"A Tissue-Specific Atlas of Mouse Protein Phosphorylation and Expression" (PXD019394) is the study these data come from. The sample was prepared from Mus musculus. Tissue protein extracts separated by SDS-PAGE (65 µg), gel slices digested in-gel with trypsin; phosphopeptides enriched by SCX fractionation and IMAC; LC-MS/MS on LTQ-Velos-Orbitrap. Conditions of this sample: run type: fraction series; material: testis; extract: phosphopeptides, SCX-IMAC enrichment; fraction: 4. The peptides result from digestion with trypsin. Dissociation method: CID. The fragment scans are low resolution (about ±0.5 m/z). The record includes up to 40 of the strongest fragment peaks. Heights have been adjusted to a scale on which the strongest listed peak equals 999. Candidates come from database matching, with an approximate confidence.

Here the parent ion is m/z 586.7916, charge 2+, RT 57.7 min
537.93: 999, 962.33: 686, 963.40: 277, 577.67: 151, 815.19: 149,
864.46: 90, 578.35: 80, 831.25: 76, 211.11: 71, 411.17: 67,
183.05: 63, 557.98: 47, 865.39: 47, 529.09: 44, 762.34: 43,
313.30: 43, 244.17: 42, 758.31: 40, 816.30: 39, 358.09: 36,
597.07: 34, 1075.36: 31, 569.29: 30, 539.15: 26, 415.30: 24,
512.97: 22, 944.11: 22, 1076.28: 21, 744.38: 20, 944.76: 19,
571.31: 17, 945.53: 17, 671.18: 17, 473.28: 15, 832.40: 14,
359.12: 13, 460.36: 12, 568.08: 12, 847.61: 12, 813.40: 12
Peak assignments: y2+ +PK = 244.17 | y3+ +S(ph) = 411.17 | y4+ +F = 557.98 | y6+ +SI = 758.31 | y7+ +G = 815.19 | y8+ +F = 962.33 | y9+ +L = 1075.36 | b2+ +PL = 211.11 | b3+ +F = 358.09 | b4+ +G = 415.30 | b7+ +SIF = 762.34 | y3-H3PO4+ = 313.30 | y8-H3PO4+ = 864.46 | b7-H2O+ = 744.38 | b8-H3PO4+ = 831.25 | a2+ = 183.05 | precursor-H3PO4++ = 537.93 | precursor-H2O++ = 577.67 | y7+ 13C = 816.30 | b8-H3PO4+ 13C = 832.40 | y8-H3PO4+ 13C = 865.39 | y8+ 13C = 963.40 | y9+ 13C = 1076.28
Peptide call: PLFGSIFS(ph)PK
Conf.: 0.99
Molecular formula: C54H82N11O16P
Monoisotopic mass: 1171.5679 Da
Mass error: +0.7 ppm
Source protein: Protein chibby homolog 1 (Cby1, Q9D1C2)
Organism: Mus musculus